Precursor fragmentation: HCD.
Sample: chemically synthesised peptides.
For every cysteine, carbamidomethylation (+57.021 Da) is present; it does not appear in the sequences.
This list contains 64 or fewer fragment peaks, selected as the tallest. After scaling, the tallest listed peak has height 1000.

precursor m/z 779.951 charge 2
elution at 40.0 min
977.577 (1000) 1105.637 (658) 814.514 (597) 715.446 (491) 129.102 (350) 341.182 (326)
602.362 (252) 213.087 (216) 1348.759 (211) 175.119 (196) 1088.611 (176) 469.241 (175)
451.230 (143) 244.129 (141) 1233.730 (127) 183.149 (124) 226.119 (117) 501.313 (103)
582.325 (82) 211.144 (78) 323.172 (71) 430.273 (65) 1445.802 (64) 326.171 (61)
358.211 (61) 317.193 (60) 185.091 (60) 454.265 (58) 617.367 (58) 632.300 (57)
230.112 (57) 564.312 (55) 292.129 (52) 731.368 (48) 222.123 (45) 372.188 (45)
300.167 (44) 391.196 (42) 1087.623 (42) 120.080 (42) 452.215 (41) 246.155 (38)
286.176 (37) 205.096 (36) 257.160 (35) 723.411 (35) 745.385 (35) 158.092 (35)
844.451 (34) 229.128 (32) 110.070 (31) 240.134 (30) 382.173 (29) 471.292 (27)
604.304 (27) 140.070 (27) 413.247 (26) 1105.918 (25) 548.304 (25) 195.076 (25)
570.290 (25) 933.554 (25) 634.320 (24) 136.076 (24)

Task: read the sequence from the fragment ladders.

Neutral precursor mass: 1557.887 Da, from m/z 779.951 at charge 2+.

y series, C-terminal residue first, counted from water plus a proton (19.018):
y1 175.119: +156.101 = R
y2 246.155: +71.036 = A
y3 317.193: +71.038 = A
y4 430.273: +113.080 = L/I
y5 501.313: +71.040 = A
y6 602.362: +101.049 = T
y7 715.446: +113.084 = L/I
y8 814.514: +99.068 = V
y9 977.577: +163.063 = Y
y10 1105.637: +128.060 = Q
y11 1233.730: +128.093 = K
y12 1348.759: +115.029 = D
y13 1445.802: +97.043 = P
The gap from the last y ion to the whole peptide (MH+) is 113.09, which corresponds to L/I

The b ions, taken from the N-terminus, build up from a proton (1.007):
b2 211.144: +210.137 = a gap, perhaps L/I + P
b3 326.171: +115.027 = D
b4 454.265: +128.094 = K
b5 582.325: +128.060 = Q
b6 745.385: +163.060 = Y
b7 844.451: +99.066 = V

This spectrum was matched to IPDKQYVLTALAAR, which has a computed mass of 1557.888 Da. Note that the steps do not separate L from I.

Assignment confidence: 0.99
Explained peaks: 175.119 y1 +R; 246.155 y2 +A; 317.193 y3 +A; 430.273 y4 +L; 501.313 y5 +A; 602.362 y6 +T; 715.446 y7 +L; 814.514 y8 +V; 977.577 y9 +Y; 1105.637 y10 +Q; 1233.730 y11 +K; 617.367 y11(2+); 1348.759 y12 +D; 1445.802 y13 +P; 723.411 y13(2+); 211.144 b2 +IP; 326.171 b3 +D; 454.265 b4 +K; 582.325 b5 +Q; 745.385 b6 +Y; 844.451 b7 +V; 158.092 y1-NH3; 229.128 y2-NH3; 300.167 y3-NH3; 413.247 y4-NH3; 1087.623 y10-H2O; 1088.611 y10-NH3; 564.312 b5-H2O; 183.149 a2; 185.091 internal-PD-CO; 213.087 internal-PD; 244.129 internal-DK; 257.160 internal-KQ; 286.176 internal-LTA; 292.129 internal-QY; 341.182 internal-PDK; 372.188 internal-DKQ; 391.196 internal-QYV; 469.241 internal-PDKQ; 632.300 internal-PDKQY; 731.368 internal-PDKQYV; 136.076 imm(Y)